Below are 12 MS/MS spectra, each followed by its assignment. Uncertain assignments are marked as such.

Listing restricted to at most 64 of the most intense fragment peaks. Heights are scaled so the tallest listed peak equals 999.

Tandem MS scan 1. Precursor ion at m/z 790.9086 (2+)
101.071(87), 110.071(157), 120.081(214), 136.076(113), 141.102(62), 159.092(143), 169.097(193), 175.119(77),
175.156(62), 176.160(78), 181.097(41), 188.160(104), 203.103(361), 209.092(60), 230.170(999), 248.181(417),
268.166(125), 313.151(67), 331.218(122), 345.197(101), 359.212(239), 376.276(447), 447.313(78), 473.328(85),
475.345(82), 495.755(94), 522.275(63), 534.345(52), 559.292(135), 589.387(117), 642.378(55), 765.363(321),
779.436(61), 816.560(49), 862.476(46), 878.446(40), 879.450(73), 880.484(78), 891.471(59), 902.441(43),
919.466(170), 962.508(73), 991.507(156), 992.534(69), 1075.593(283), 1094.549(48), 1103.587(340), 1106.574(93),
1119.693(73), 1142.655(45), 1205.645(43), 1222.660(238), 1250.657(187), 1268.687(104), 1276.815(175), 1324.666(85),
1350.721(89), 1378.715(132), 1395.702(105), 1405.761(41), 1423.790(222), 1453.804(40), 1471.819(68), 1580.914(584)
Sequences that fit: {"[TMT6plex]-FRC[Carbamidomethyl]PEALFQPS": "75%", "[TMT6plex]-FRC[Carbamidomethyl]PEAIFQPS": "25%"}
Mass alone cannot separate the I and L versions.
Fragment annotation for the first candidate:
imm. Q 101.071
imm. F 120.081
y2 203.103
whole tag 230.170
y3-H2O 313.151
b6^2 495.755
a5 891.471
b5-NH3 902.441
b5 919.466
a7 1075.593
b7 1103.587
a8 1222.660
b8 1250.657
a9 1350.721
b9 1378.715

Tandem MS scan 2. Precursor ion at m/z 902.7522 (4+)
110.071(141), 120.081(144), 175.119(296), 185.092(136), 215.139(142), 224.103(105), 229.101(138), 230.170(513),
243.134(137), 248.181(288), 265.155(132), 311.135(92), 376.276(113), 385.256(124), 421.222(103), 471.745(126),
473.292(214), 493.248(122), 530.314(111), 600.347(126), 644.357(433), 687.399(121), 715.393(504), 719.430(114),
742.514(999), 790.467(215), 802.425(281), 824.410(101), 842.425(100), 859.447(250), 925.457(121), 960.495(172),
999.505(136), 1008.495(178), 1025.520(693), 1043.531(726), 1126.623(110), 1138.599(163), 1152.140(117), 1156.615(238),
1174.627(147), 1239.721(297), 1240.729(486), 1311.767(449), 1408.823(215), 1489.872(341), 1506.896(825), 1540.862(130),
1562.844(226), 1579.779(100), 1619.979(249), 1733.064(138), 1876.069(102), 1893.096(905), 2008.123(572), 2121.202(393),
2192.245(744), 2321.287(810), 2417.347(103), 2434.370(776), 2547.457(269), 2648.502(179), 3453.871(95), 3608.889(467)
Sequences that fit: {"K[TMT6plex]DGNASGTTLLEALDC[Carbamidomethyl]ILPPTRPTDK[TMT6plex]PLR": "85%", "[TMT6plex]-KDGNASGTTLLEALDC[Carbamidomethyl]ILPPTRPTDK[TMT6plex]PLR": "10%"}
Positional isomers that this scan does not fully resolve.
Fragment annotation for the first candidate:
y1 175.119
int TL 215.139
whole tag 230.170
int LE 243.134
y3 385.256
b7-H2O^2 421.222
b8-H2O^2 471.745
b2 473.292
b3 530.314
b4 644.357
a5 687.399
b5 715.393
y4 742.514
b6 802.425
b7-NH3 842.425
b7 859.447
b8 960.495
b9-H2O 1043.531
y18-H2O^2 1152.140
b10-H2O 1156.615
b10 1174.627
y11-NH3 1489.872
y11 1506.896
y12 1619.979
y13 1733.064
y14-NH3 1876.069
y14 1893.096
y15 2008.123
y16 2121.202
y17 2192.245
y18 2321.287
y19-NH3 2417.347
y19 2434.370
y20 2547.457
y21 2648.502

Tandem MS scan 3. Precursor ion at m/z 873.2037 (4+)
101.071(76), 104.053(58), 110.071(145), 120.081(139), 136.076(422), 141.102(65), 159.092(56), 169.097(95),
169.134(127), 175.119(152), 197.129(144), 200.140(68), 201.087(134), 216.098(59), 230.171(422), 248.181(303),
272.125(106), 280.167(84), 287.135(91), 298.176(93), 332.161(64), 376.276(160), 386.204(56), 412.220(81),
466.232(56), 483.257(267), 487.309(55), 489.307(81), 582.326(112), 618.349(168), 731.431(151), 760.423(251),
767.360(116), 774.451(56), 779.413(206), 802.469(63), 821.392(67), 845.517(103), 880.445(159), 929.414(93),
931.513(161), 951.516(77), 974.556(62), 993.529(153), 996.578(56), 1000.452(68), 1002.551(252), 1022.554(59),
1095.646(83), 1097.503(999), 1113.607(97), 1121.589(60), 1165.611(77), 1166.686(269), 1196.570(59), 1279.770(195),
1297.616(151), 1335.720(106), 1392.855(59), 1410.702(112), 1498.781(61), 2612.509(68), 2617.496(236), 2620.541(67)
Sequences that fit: {"MK[TMT6plex]EIAEAYLGYPVTNAVITVPAYFNDSQR": "99%"}
Fragment annotation:
imm. Q 101.071
imm. M 104.053
imm. F 120.081
imm. Y 136.076
y1 175.119
whole tag 230.171
int AEA 272.125
int PVT-H2O 280.167
int TNA 287.135
int PVT 298.176
int PAY 332.161
int VTNA 386.204
int PVTN 412.220
int PVTNA 483.257
b2 489.307
int PVTNAV 582.326
b3 618.349
b4 731.431
b5 802.469
y7 929.414
b6 931.513
a7 974.556
y8 1000.452
b7 1002.551
y9 1097.503
b8 1165.611
y10 1196.570
y11 1297.616
b10 1335.720
y12 1410.702
b11 1498.781

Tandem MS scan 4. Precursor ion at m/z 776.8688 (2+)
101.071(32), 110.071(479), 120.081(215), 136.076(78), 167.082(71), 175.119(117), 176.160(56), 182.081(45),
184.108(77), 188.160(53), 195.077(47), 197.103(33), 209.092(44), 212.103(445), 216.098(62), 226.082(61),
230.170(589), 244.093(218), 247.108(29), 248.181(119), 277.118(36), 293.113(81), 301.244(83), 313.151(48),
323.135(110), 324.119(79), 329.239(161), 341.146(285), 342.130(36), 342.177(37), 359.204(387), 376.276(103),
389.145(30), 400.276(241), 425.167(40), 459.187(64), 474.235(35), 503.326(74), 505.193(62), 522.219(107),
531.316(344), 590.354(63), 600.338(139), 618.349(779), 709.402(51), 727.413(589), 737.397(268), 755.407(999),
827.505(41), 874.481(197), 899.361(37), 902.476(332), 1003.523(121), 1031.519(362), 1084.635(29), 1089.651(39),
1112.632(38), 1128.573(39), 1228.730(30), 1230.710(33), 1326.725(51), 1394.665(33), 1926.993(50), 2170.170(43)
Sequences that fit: {"[TMT6plex]-VAMSHFEPNEY": "99%"}
Fragment annotation:
imm. H 110.071
imm. F 120.081
imm. Y 136.076
y1 182.081
int PN-CO 184.108
int PN 212.103
int NE-CO 216.098
int NE-H2O 226.082
whole tag 230.170
int NE 244.093
int FE 277.118
y2-H2O 293.113
a1 301.244
int EPN-H2O 323.135
b1 329.239
int EPN 341.146
b2 400.276
y3 425.167
a3 503.326
y4-NH3 505.193
y4 522.219
b3 531.316
a4 590.354
b4-H2O 600.338
b4 618.349
a5 727.413
b5-H2O 737.397
b5 755.407
a6 874.481
b6 902.476
a7 1003.523
b7 1031.519
b8 1128.573

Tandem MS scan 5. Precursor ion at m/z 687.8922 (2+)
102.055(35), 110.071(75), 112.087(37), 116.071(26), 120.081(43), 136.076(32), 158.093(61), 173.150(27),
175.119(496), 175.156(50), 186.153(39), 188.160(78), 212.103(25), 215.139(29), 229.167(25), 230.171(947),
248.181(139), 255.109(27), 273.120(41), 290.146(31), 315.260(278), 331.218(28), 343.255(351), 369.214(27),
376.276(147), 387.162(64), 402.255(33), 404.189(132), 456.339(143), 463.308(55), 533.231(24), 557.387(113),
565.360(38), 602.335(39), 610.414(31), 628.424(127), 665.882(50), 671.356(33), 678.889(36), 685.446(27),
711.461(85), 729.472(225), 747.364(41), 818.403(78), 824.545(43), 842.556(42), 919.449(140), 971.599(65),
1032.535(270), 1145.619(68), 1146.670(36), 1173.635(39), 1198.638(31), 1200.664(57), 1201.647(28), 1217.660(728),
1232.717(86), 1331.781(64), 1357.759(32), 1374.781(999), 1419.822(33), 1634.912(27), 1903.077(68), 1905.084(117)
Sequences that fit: {"[TMT6plex]-ILTATIENN[Deamidated]R": "99%"}
Fragment annotation:
imm. E 102.055
imm. R-NH3 112.087
y1-NH3 158.093
y1 175.119
whole tag 230.171
y2-NH3 273.120
y2 290.146
a1 315.260
b1 343.255
y3-NH3 387.162
y3 404.189
b2 456.339
y4 533.231
b3 557.387
b4-H2O 610.414
b4 628.424
prec-H2O^2 678.889
b5-H2O 711.461
b5 729.472
y6 747.364
y7 818.403
b6-H2O 824.545
b6 842.556
y8 919.449
b7 971.599
y9 1032.535
b9 1200.664
prec 1374.781

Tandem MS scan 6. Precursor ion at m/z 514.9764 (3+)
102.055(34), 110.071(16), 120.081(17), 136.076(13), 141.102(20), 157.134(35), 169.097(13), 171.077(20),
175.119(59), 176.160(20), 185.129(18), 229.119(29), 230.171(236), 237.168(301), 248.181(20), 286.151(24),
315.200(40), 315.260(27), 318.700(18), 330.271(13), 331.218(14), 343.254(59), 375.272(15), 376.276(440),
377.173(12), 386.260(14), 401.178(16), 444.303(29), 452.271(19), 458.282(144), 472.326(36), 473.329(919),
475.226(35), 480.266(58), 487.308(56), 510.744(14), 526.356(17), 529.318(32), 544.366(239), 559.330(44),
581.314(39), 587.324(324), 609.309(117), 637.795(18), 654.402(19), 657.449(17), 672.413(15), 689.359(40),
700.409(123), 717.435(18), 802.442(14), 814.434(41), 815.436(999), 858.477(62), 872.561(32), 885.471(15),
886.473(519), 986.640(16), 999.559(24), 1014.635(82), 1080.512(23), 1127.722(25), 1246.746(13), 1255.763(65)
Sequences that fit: {"[TMT6plex]-IDELDAIAPK[TMT6plex]": "99%"}
Fragment annotation:
imm. E 102.055
int AP-CO 141.102
int AI-CO 157.134
int AP 169.097
int AI 185.129
int LD 229.119
whole tag 230.171
y2^2 237.168
a1 315.260
b1 343.254
y1 376.276
b2 458.282
y2 473.329
y3-H2O 526.356
y3 544.366
a3 559.330
b3 587.324
y4 657.449
a4 672.413
b4 700.409
b5 815.436
a6 858.477
b6 886.473
b7 999.559

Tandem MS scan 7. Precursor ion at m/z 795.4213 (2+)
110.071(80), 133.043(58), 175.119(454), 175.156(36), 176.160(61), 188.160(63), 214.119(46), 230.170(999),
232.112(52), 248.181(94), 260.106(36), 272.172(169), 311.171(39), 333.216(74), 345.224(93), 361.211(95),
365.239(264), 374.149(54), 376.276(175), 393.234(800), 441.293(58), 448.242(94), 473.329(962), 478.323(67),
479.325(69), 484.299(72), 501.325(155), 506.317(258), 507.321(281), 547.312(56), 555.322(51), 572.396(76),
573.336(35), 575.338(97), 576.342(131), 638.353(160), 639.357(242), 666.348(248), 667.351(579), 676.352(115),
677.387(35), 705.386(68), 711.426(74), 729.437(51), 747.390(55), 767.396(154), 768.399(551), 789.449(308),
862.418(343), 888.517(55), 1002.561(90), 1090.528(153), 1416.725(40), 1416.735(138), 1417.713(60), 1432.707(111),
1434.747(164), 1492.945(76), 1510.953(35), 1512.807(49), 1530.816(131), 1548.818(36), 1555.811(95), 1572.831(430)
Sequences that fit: {"LGGTC[Carbamidomethyl]VNVGC[Carbamidomethyl]VPK[TMT6plex]": "99%"}
Fragment annotation:
imm. C(cam) 133.043
whole tag 230.170
b4-H2O 311.171
y1 376.276
y2 473.329
y3 572.396
y5 789.449
y6 888.517
y7 1002.561

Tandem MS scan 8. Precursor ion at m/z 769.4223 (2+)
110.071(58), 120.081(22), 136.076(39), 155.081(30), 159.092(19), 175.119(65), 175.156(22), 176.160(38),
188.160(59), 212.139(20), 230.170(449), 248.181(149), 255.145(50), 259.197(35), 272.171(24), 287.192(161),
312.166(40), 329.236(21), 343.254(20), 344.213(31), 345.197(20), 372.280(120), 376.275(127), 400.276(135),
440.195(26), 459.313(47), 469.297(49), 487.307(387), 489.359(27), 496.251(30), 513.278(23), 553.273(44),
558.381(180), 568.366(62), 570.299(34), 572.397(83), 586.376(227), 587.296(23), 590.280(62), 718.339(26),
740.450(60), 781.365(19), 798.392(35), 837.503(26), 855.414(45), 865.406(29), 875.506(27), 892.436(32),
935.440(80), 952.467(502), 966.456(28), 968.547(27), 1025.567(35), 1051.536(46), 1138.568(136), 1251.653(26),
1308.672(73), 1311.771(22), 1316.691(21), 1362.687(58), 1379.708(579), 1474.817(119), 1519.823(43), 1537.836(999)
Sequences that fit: {"[TMT6plex]-GISVPGPMGPSGPR": "99%"}
Fragment annotation:
int PG 155.081
y1 175.119
whole tag 230.170
y2-NH3 255.145
a1 259.197
y2 272.171
b1 287.192
y3-NH3 312.166
a2 372.280
b2 400.276
int PGPMG 440.195
a3 459.313
b3-H2O 469.297
b3 487.307
y5-NH3 496.251
y5 513.278
y6-NH3 553.273
a4 558.381
b4-H2O 568.366
y6 570.299
b4 586.376
b6 740.450
y8-NH3 781.365
y8 798.392
b7 837.503
y9 855.414
y10-NH3 935.440
y10 952.467
b8 968.547
b9 1025.567
y11 1051.536
y12 1138.568
y13 1251.653
prec 1537.836

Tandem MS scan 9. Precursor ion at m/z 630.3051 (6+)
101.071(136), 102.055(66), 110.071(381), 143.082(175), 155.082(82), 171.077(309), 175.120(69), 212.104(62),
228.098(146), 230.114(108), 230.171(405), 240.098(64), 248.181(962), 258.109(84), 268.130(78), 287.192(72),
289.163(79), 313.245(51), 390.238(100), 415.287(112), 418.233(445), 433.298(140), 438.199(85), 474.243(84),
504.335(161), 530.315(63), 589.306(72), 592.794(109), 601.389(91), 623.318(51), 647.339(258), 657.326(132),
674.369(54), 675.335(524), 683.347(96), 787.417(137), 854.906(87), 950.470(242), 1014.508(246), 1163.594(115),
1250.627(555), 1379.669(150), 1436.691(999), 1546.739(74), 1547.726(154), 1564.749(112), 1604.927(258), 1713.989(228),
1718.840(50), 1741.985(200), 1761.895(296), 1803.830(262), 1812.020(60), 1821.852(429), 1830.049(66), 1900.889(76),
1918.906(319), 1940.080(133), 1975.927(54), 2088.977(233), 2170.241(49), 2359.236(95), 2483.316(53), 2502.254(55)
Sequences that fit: {"[TMT6plex]-GMP[Oxidation]GSP[Oxidation]GGP[Oxidation]GSDGK[TMT6plex]P[Oxidation]GPP[Oxidation]GSQGESGRP[Oxidation]GPP[Oxidation]GPSGPR": "40%"}
Fragment annotation:
imm. Q 101.071
imm. E 102.055
int P[Oxidation]G-CO 143.082
int GP 155.082
int P[Oxidation]G 171.077
y1 175.120
int P[Oxidation]GG 228.098
whole tag 230.171
int P[Oxidation]GS-H2O 240.098
int P[Oxidation]GS 258.109
int P[Oxidation]GP 268.130
b1 287.192
a2 390.238
int GK[TMT6plex] 415.287
b2 418.233
int P[Oxidation]GPP[Oxidation]G 438.199
int DGK[TMT6plex] 530.315
a5 647.339
b5-H2O 657.326
b5 675.335
y7 683.347
int P[Oxidation]GSDGK[TMT6plex] 787.417
y18^2 854.906
y10 950.470
y12 1163.594
y13 1250.627
y14 1379.669
y15 1436.691
y16-H2O 1546.739
b29^2 1547.726
y16 1564.749
y19-H2O 1803.830
y19 1821.852
y20-H2O 1900.889
y20 1918.906
y21 1975.927
y22 2088.977

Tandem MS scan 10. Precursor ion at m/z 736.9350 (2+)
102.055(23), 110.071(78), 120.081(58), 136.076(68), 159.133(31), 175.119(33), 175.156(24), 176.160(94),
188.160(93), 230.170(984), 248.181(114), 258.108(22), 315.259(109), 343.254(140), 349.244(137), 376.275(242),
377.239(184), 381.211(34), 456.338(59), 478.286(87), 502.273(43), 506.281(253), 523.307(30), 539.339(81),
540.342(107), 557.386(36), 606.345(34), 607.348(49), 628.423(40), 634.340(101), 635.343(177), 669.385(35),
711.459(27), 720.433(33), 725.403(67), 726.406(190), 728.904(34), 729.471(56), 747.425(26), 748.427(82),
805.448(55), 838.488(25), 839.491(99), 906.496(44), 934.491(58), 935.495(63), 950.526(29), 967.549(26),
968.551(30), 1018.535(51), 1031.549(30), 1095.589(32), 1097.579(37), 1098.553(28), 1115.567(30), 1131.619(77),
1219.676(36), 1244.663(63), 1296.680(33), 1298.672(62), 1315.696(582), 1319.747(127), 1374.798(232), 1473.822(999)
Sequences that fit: {"[TMT6plex]-ILTATIENNRV": "85%"}
Fragment annotation:
imm. E 102.055
whole tag 230.170
a1 315.259
b1 343.254
b2 456.338
y4 502.273
b3 557.386
b4 628.423
b10-H2O^2 669.385
b5-H2O 711.459
b5 729.471

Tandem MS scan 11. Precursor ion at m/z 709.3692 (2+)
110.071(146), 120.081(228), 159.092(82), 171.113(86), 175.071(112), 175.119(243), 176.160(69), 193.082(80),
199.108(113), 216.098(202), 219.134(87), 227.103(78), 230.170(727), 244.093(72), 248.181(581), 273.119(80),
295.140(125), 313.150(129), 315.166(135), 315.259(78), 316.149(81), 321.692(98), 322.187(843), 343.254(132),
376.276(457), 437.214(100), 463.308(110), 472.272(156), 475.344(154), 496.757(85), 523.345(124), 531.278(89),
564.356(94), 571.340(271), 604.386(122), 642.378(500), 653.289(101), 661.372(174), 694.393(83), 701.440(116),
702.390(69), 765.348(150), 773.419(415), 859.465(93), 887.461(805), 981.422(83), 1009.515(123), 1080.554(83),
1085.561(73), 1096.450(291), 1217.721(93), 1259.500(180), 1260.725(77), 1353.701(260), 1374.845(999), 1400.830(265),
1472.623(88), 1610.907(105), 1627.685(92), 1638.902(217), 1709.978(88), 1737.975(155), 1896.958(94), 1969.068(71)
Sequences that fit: {"[TMT6plex]-NQVAMNPTNTV": "99%"}
Fragment annotation:
y2 219.134
whole tag 230.170
int NPT-H2O 295.140
int NPT 313.150
y3-H2O 315.166
y3-NH3 316.149
b2 472.272
y5 531.278
b3 571.340
b4 642.378
b5 773.419
a6 859.465
b6 887.461
b8 1085.561

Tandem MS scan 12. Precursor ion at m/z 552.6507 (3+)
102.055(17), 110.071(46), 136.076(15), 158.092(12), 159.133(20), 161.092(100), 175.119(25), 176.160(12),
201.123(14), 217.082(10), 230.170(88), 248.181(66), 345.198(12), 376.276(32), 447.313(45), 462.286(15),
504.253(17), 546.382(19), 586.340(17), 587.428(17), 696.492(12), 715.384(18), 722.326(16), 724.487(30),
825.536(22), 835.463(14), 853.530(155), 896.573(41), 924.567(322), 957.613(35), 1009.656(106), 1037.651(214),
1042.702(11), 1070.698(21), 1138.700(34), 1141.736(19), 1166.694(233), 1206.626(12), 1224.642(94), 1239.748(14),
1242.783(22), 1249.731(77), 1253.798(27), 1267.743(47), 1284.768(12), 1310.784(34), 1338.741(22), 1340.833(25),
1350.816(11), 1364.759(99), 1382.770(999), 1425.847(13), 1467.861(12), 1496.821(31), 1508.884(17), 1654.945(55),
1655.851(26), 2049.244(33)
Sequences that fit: {"[TMT6plex]-K[TMT6plex]HEAIETDIAA": "99%"}
Fragment annotation:
imm. E 102.055
imm. H 110.071
y2 161.092
int TD 217.082
whole tag 230.170
b1 587.428
a2 696.492
b2 724.487
a3 825.536
b3 853.530
a4 896.573
b4 924.567
a5 1009.656
b5 1037.651
a6 1138.700
b6 1166.694
a7 1239.748
b7-H2O 1249.731
b7 1267.743
b8-H2O 1364.759
b8 1382.770

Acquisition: The origin of the sample is Homo sapiens. Protease used: trypsin. The experiment used Q Exactive HF-X as its mass spectrometer. Processing: isotope clusters collapsed and converted to charge 1; other peaks left as measured.